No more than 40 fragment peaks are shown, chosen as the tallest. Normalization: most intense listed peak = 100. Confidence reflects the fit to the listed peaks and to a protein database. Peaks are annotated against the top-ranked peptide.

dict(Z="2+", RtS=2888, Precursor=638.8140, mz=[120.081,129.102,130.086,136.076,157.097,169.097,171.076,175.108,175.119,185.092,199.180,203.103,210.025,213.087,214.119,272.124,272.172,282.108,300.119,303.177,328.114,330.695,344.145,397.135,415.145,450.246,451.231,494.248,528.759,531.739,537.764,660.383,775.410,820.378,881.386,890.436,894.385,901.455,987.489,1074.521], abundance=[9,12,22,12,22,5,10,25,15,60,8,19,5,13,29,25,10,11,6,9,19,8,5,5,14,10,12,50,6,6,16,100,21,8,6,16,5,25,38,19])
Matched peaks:
m/z 120.08: immonium F
m/z 175.11: a2+
m/z 175.12: y1+
m/z 185.09: b2-H2O+
m/z 203.10: b2+
m/z 213.09: int. PD
m/z 272.12: b3-H2O+
m/z 282.11: int. SPD-H2O
m/z 300.12: int. SPD
m/z 303.18: y2+
m/z 328.11: int. PDD
m/z 330.70: y5++
m/z 415.15: int. SPDD
m/z 450.25: y3+
m/z 494.25: y8++
m/z 528.76: y9-H2O++
m/z 537.76: y9++
m/z 660.38: y5+
m/z 775.41: y6+
m/z 890.44: y7+
m/z 987.49: y8+
m/z 1074.52: y9+
Candidate: TTSPDDPLFQR
Estimated confidence: 0.99
Mods: none; Calculated mass: 1275.6095 Da; Precursor mass error: +3.1 ppm; From protein: Gasdermin pore forming domain-containing protein (PLOB_00033648, A0ABN8P0L2); Organism: Porites lobata; Measured neutral mass: 1275.613 Da; Order not fixed by the main ion series: P7-L8

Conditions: organism=Porites lobata. Recorded for this sample: material: coral fragment; extract: host S9 post-mitochondrial protein fraction, tryptic digest. Cleaved with trypsin. Fragment spectra were generated by HCD and measured on Q Exactive.